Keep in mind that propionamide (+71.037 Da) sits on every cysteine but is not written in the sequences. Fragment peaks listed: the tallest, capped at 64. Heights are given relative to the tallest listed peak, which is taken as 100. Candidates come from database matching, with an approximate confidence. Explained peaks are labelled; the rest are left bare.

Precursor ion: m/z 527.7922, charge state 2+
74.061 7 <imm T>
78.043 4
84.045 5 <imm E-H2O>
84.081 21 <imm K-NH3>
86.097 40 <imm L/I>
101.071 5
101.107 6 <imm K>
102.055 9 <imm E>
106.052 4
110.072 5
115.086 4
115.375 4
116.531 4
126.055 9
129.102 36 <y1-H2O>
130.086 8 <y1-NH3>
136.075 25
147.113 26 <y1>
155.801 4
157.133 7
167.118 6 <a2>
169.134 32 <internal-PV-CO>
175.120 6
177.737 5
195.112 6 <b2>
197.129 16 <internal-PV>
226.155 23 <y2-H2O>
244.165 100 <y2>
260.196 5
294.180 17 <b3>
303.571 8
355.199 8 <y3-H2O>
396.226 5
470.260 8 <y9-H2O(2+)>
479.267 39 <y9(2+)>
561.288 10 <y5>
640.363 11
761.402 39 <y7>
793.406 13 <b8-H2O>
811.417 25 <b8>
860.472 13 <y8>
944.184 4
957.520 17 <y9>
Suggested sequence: PPVSLSTEPK
Confidence in the match: high
Calculated monoisotopic mass: 1053.5706 Da; Mass error: -0.7 ppm; Bonds covered: 6 of 9; Protein: Solute carrier family 23 member 1 (SLC23A1, A0AAA9TVF2); Location: 62-71; Specificity: one end was not made by the enzyme

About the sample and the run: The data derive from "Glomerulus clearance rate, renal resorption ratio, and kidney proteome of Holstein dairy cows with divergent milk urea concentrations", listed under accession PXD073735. The sample was taken from Bos taurus. Recorded for this sample: strain: German Holstein; material: kidney cortex and medulla; medium: total mixed ration, 15% crude protein. Cleavage enzyme: trypsin. MS/MS acquired on Q Exactive HF.